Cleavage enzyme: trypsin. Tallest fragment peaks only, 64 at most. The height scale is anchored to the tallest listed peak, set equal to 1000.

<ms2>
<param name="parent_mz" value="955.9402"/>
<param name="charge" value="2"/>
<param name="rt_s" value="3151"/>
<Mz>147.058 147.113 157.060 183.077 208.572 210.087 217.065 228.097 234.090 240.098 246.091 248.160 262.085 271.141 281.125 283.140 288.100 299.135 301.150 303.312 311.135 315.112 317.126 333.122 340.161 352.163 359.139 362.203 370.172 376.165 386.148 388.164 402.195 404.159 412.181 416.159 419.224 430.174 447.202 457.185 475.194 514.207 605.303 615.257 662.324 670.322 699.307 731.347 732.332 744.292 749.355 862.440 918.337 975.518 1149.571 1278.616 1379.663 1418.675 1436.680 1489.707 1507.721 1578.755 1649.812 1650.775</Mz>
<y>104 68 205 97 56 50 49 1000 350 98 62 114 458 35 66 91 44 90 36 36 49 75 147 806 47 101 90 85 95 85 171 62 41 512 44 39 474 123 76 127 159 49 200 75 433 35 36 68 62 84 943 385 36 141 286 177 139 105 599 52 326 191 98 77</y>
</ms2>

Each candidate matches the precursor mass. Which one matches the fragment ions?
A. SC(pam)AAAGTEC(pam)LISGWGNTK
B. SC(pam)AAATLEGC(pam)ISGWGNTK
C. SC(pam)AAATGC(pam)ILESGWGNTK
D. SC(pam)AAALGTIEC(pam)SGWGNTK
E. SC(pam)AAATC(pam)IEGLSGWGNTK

Option A. Tally of matched b and y ions: 19 for A, 16 for B, 16 for C, 15 for D and 16 for E.

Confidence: very high
Interpreted peaks: y7 (749.36), b3 (333.12), y13 (1436.68), b4 (404.16), y4 (419.22), b2 (262.09), y6 (662.32), y8 (862.44), a2 (234.09), y14 (1507.72), y10 (1149.57), y5 (605.30), y15 (1578.76), y11 (1278.62), b4-18 (386.15), b5 (475.19), int C(pam)AA (317.13), y9 (975.52), y12 (1379.66), b5-18 (457.19), y2 (248.16), y13-18 (1418.68), y3 (362.20), a4 (376.17), b8-18 (744.29), a5 (447.20), b3-18 (315.11), b7-18 (615.26), y7-18 (731.35), y1 (147.11), int C(pam)AAA (388.16), int C(pam)A (246.09), y7-17 (732.33), y14-18 (1489.71), b6-18 (514.21), y4-17 (402.20), int AAGT (301.15), b9-18 (918.34), int AAAG (271.14)